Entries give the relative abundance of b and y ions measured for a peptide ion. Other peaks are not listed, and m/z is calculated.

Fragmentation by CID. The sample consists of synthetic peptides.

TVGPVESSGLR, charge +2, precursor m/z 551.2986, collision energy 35
175.119;1 <y1>
201.123;9 <b2>
258.145;3 <b3>
345.224;3 <y3>
422.730;16 <y8^2>
432.257;4 <y4>
451.241;100 <y9^2>
454.266;1 <b5>
500.775;3 <y10^2>
519.289;12 <y5>
583.309;2 <b6>
648.331;12 <y6>
747.400;3 <y7>
844.452;7 <y8>
901.474;51 <y9>

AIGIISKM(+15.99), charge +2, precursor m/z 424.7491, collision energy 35
166.053;14 <y1>
185.128;26 <b2>
242.150;10 <b3>
294.148;5 <y2>
332.689;4 <y6^2>
342.226;2 <b7^2>
355.234;51 <b4>
381.180;24 <y3>
389.231;3 <y7^2>
468.318;15 <b5>
494.264;96 <y4>
555.350;4 <b6>
607.348;6 <y5>
664.370;100 <y6>
683.445;22 <b7>

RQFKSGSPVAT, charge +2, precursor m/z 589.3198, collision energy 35
191.103;2 <y2>
285.167;3 <b2>
387.224;24 <y4>
396.212;2 <b7^2>
432.235;30 <b3>
444.738;4 <b8^2>
474.256;1 <y5>
494.272;59 <b9^2>
511.269;8 <y10^2>
529.791;100 <b10^2>
531.277;6 <y6>
560.330;27 <b4>
618.309;3 <y7>
647.362;7 <b5>
704.384;6 <b6>
746.404;2 <y8>
791.416;24 <b7>
987.537;5 <b9>
1021.531;1 <y10>

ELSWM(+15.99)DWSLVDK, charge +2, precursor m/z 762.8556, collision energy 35
243.134;14 <b2>
262.140;32 <y2>
361.208;29 <y3>
474.292;21 <y4>
505.237;4 <y8^2>
516.245;4 <b4>
561.324;68 <y5>
598.276;57 <y9^2>
641.792;100 <y10^2>
663.281;7 <b5>
698.334;14 <y11^2>
747.404;36 <y6>
778.308;4 <b6>
862.430;75 <y7>
964.387;7 <b7>
1009.466;93 <y8>
1051.419;4 <b8>
1164.503;4 <b9>
1195.545;25 <y9>
1263.571;21 <b10>
1282.577;36 <y10>
1378.598;7 <b11>

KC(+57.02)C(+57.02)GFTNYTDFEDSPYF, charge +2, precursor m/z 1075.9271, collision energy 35
329.150;5 <y2>
426.202;55 <y3>
449.164;2 <b3>
506.185;1 <b4>
513.234;16 <y4>
628.261;5 <y5>
653.253;13 <b5>
754.301;13 <b6>
757.304;9 <y6>
762.300;1 <b12^2>
819.814;1 <b13^2>
863.330;9 <b14^2>
868.344;21 <b7>
904.372;26 <y7>
911.856;11 <b15^2>
993.388;60 <b16^2>
1019.399;11 <y8>
1031.407;45 <b8>
1120.447;17 <y9>
1132.455;30 <b9>
1247.482;38 <b10>
1283.510;15 <y10>
1394.550;34 <b11>
1397.553;10 <y11>
1498.601;10 <y12>
1523.593;33 <b12>
1638.620;32 <b13>
1645.669;2 <y13>
1702.691;2 <y14>
1725.652;100 <b14>
1862.721;2 <y15>

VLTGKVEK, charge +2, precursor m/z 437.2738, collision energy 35
147.113;24 <y1>
213.160;21 <b2>
314.207;7 <b3>
331.198;14 <y6^2>
364.221;3 <b7^2>
371.229;7 <b4>
375.224;7 <y3>
387.740;97 <y7^2>
499.324;10 <b5>
560.340;10 <y5>
598.392;3 <b6>
661.388;62 <y6>
727.435;100 <b7>
774.472;10 <y7>

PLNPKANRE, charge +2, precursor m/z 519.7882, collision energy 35
211.144;18 <b2>
245.124;4 <y4^2>
275.671;2 <b5^2>
304.162;1 <y2>
309.172;8 <y5^2>
325.187;36 <b3>
357.698;17 <y6^2>
368.211;2 <b7^2>
414.720;58 <y7^2>
418.204;6 <y3>
422.240;3 <b4>
446.262;15 <b8^2>
471.262;29 <y8^2>
489.242;19 <y4>
550.335;2 <b5>
617.337;7 <y5>
621.372;7 <b6>
714.389;100 <y6>
735.415;3 <b7>
828.432;25 <y7>
941.516;2 <y8>

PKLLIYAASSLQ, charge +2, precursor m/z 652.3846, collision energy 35
226.155;5 <b2>
260.160;14 <y2>
339.239;8 <b3>
347.193;6 <y3>
434.225;22 <y4>
435.776;5 <b8^2>
452.323;24 <b4>
479.292;2 <b9^2>
505.262;24 <y5>
522.808;7 <b10^2>
565.407;100 <b5>
576.299;31 <y6>
579.350;12 <b11^2>
603.858;3 <y11^2>
728.471;61 <b6>
739.362;69 <y7>
799.508;55 <b7>
852.446;16 <y8>
870.545;57 <b8>
957.577;22 <b9>
965.530;2 <y9>
1044.609;30 <b10>
1078.614;3 <y10>
1157.693;70 <b11>
1206.709;3 <y11>

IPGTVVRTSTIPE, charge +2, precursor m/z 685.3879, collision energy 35
245.113;39 <y2>
358.197;2 <y3>
369.213;1 <b4>
468.282;2 <b5>
506.793;10 <b10^2>
546.277;3 <y5>
563.335;14 <b11^2>
567.350;1 <b6>
611.861;8 <b12^2>
628.846;17 <y12^2>
647.325;1 <y6>
723.451;2 <b7>
803.426;4 <y7>
824.499;1 <b8>
902.494;7 <y8>
911.531;2 <b9>
1001.563;3 <y9>
1012.579;20 <b10>
1125.663;100 <b11>
1159.632;4 <y11>

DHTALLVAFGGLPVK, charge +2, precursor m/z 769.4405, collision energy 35
246.181;6 <y2>
253.093;22 <b2>
343.234;63 <y3>
354.141;11 <b3>
359.218;2 <y7^2>
375.711;6 <b7^2>
394.737;4 <y8^2>
411.229;6 <b8^2>
425.178;20 <b4>
444.271;6 <y9^2>
456.318;20 <y4>
484.764;6 <b9^2>
500.813;4 <y10^2>
513.340;30 <y5>
538.262;43 <b5>
541.785;11 <b11^2>
557.355;11 <y11^2>
570.361;52 <y6>
592.874;6 <y12^2>
598.327;22 <b12^2>
643.398;9 <y13^2>
646.854;11 <b13^2>
651.346;72 <b6>
696.388;26 <b14^2>
711.927;43 <y14^2>
717.429;94 <y7>
750.414;98 <b7>
788.466;94 <y8>
821.452;67 <b8>
887.535;100 <y9>
968.520;43 <b9>
1000.619;87 <y10>
1025.542;31 <b10>
1082.563;35 <b11>
1113.703;39 <y11>
1184.740;43 <y12>
1195.647;72 <b12>
1285.788;43 <y13>
1292.700;7 <b13>
1391.768;33 <b14>

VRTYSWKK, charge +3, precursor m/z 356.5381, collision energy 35
147.113;17 <y1>
231.147;15 <y3^2>
256.177;25 <b2>
260.648;4 <b4^2>
274.663;40 <y4^2>
275.208;38 <y2>
304.164;23 <b5^2>
397.203;4 <b6^2>
406.719;8 <y6^2>
461.287;100 <y3>
484.769;35 <y7^2>
520.288;50 <b4>
548.319;75 <y4>
607.320;21 <b5>
793.399;12 <b6>

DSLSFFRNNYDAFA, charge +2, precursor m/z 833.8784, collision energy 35
237.123;2 <y2>
308.160;1 <y3>
403.182;1 <b4>
423.187;3 <y4>
586.251;2 <y5>
622.788;1 <b10^2>
632.791;1 <y10^2>
676.307;2 <y11^2>
680.302;8 <b11^2>
697.319;4 <b6>
700.294;2 <y6>
715.820;54 <b12^2>
732.849;4 <y12^2>
776.365;5 <y13^2>
789.355;100 <b13^2>
814.337;2 <y7>
853.420;6 <b7>
967.463;3 <b8>
970.438;6 <y8>
1081.506;5 <b9>
1117.506;5 <y9>
1244.569;11 <b10>
1264.575;3 <y10>
1351.607;2 <y11>
1359.596;6 <b11>
1430.634;19 <b12>